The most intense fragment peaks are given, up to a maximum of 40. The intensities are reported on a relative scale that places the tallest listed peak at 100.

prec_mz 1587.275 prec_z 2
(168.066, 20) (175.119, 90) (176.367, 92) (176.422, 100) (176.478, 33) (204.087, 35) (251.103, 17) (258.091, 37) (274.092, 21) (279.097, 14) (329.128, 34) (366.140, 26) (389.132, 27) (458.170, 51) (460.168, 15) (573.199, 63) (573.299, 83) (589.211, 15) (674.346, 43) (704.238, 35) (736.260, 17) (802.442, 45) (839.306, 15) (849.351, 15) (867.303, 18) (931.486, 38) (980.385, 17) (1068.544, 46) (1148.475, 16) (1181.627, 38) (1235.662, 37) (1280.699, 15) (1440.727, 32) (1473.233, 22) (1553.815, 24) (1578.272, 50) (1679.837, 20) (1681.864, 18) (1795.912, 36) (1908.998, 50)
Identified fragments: 175.119 is y1 | 251.103 is DY-CO internal | 258.091 is PC(cam) internal | 279.097 is DY internal | 329.128 is PC(cam)A internal | 389.132 is b3 | 458.170 is PC(cam)AE internal | 460.168 is b4 | 573.199 is PC(cam)AED internal | 573.299 is y5 | 589.211 is b5 | 674.346 is y6 | 704.238 is b6 | 736.260 is PC(cam)AEDY internal | 802.442 is y7 | 839.306 is a7 | 867.303 is b7 | 931.486 is y8 | 980.385 is b8 | 1068.544 is y9 | 1148.475 is b10-H2O | 1181.627 is y10 | 1235.662 is y21^2 | 1280.699 is y11 | 1440.727 is y12 | 1473.233 is y25^2 | 1553.815 is y13 | 1578.272 is prec-H2O^2 | 1681.864 is y14 | 1795.912 is y15 | 1908.998 is y16
Sequence: MPC(cam)AEDYLSVVLNQLC(cam)VLHEKTPVSDR
Confidence: near certain
Chemical formula: C136H221N37O44S3
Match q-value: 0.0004
Observed mass: 3172.535 Da

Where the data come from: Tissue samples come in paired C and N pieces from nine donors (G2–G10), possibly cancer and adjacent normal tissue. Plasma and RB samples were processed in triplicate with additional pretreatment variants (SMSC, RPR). Protease used: trypsin. Fragmentation | HCD.